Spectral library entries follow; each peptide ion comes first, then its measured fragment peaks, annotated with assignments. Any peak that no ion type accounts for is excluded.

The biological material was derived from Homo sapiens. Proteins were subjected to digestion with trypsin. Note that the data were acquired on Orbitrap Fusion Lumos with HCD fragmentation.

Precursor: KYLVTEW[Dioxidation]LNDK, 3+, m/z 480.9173
129.103 : 47 <y1-H2O>
130.087 : 12 <y1-NH3>
136.076 : 12 <Imm-Y>
147.113 : 34 <y1>
201.124 : 11 <VT internal>
203.103 : 12 <TE-CO internal>
231.098 : 22 <TE internal>
262.141 : 49 <y2>
277.156 : 14 <YL internal>
359.158 : 18 <y3-NH3>
376.185 : 54 <y3>
387.241 : 15 <b3-H2O>
405.251 : 43 <b3>
489.269 : 100 <y4>
504.321 : 52 <b4>
587.359 : 36 <b5-H2O>
605.369 : 21 <b5>
689.330 : 50 <y5-H2O>
707.341 : 12 <y5>
734.411 : 24 <b6>
818.372 : 11 <y6-H2O>
Confidence: high